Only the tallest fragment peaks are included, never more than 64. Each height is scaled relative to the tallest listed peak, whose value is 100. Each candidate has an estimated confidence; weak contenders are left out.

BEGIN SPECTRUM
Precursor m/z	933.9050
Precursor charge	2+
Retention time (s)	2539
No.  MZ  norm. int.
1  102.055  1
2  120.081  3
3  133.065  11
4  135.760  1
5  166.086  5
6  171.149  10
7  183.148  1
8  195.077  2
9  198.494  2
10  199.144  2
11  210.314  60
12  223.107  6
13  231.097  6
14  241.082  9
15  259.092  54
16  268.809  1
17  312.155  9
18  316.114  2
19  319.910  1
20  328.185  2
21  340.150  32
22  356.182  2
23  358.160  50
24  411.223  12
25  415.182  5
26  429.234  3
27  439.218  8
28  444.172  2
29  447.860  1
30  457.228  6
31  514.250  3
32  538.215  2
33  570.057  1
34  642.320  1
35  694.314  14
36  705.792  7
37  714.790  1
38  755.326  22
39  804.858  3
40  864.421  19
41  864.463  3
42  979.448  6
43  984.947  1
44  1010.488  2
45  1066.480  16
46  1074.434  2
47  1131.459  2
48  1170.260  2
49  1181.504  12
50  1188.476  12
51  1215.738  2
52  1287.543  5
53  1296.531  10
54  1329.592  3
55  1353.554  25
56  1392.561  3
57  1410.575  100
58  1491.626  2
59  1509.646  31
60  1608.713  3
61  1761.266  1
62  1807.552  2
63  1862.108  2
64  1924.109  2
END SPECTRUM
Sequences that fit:
#1 EEVVGGDDSDGLRAEDGF [99%]
Modifications: none | Calculated monoisotopic mass: 1865.7915 Da | Precursor error: +2.1 ppm | Explained intensity: 76% | Bonds covered: 13 of 17 | Protein match: Transcriptional repressor protein YY1 (YY1, P25490) | Position in protein: 110-127 | Precursor neutral mass: 1865.795 Da | Stretches of unproven order: G11-L12, A14-D16
Annotation: 102.055 = a1; 120.081 = immonium F; 166.086 = y1; 171.149 = internal VV-CO; 199.144 = internal VV; 223.107 = y2; 231.097 = a2; 241.082 = b2-H2O; 259.092 = b2; 316.114 = internal AED; 328.185 = internal EVV; 340.150 = b3-H2O; 358.160 = b3; 429.234 = a4; 439.218 = b4-H2O; 457.228 = b4; 514.250 = b5; 538.215 = y5; 694.314 = y6; 705.792 = y14++; 755.326 = y15++; 804.858 = y16++; 864.421 = y8; 979.448 = y9; 1066.480 = y10; 1181.504 = y11; 1296.531 = y12; 1329.592 = b13; 1353.554 = y13; 1392.561 = y14-H2O; 1410.575 = y14; 1491.626 = y15-H2O; 1509.646 = y15; 1608.713 = y16

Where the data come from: This sample is of Homo sapiens origin. Fragment ions were generated by HCD.